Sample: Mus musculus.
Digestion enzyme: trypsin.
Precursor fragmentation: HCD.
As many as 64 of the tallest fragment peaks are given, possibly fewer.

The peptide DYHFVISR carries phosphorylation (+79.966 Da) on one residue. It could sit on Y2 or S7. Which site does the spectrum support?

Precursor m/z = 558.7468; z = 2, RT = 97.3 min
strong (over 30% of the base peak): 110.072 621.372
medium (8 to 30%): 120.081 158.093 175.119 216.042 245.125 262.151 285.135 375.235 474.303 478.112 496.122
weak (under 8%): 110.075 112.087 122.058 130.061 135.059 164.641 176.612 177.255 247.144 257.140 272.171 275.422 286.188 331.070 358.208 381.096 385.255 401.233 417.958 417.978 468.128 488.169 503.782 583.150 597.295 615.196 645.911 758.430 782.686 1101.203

Y2 carries the modification: DY[+79.9663]HFVISR. Localization to Y2 is in line with y4 at 474.303, b3 at 496.122 and y5 at 621.372; localization to S7 is not.

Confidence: 99%
Peak identities:
175.119  y1
262.151  y2
375.235  y3
474.303  y4
621.372  y5
758.430  y6
496.122  b3
158.093  y1-NH3
245.125  y2-NH3
358.208  y3-NH3
478.112  b3-H2O
331.070  a2
468.128  a3
247.144  int. FV
257.140  int. HF-CO
285.135  int. HF
381.096  int. Y[+79.9663]H
110.072  Imm-H
112.087  Imm-R-NH3
120.081  Imm-F
216.042  Imm-Y(ph)